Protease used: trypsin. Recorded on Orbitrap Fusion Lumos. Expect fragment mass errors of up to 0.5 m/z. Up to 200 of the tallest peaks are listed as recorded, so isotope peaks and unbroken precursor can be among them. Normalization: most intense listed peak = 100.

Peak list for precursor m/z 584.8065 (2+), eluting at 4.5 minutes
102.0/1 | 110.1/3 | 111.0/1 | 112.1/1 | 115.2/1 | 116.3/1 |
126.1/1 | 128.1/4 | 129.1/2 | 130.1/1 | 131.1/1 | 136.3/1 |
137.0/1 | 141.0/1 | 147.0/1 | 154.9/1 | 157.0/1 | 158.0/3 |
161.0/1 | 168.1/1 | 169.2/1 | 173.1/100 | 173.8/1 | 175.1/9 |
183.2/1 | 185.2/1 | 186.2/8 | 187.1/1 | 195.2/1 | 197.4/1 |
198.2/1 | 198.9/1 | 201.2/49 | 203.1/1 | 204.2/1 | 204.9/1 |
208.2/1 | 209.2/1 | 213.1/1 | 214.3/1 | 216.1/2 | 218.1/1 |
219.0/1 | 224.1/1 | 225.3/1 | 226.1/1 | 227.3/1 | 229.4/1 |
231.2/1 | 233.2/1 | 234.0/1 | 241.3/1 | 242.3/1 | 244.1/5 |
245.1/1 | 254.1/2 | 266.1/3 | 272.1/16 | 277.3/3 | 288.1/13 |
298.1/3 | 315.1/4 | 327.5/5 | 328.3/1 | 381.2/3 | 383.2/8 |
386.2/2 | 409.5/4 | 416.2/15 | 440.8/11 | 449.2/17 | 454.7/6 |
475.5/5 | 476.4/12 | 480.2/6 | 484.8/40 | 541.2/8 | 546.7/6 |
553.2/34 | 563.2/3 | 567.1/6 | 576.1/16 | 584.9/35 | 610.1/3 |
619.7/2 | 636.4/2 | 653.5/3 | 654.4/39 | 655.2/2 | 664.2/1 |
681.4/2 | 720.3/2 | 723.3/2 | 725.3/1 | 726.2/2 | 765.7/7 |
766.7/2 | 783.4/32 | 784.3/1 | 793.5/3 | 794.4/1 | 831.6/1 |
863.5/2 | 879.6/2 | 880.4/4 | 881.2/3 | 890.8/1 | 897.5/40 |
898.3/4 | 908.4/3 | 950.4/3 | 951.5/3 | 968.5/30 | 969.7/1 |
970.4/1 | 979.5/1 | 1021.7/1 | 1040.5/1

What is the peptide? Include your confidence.
SLANETHQLR
Est. probability: 99%
Alternatives: -

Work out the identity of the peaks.
ion	m/z
y1 +R	175.1
y2 +L	288.1
y3 +Q	416.2
y4 +H	553.2
y5 +T	654.4
y6 +E	783.4
y7 +N	897.5
y7^2	449.2
y8 +A	968.5
y8^2	484.8
y9^2 +L	541.2
b2 +SL	201.2
b3 +A	272.1
b4 +N	386.2
y1-NH3	158.0
y5-H2O	636.4
y6-H2O^2	383.2
y7-NH3	880.4
y8-H2O	950.4
b3-H2O	254.1
b8-H2O	863.5
a2	173.1
a3	244.1
precursor-H2O^2	576.1
H immonium	110.1
y6 isotope	784.3
y8 isotope	969.7

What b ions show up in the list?
b2, b3 and b4.

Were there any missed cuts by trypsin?
No, none.

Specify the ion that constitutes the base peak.
That's a2 at m/z 173.1, in other words the first 2 residues (SL), charge 1+, minus CO.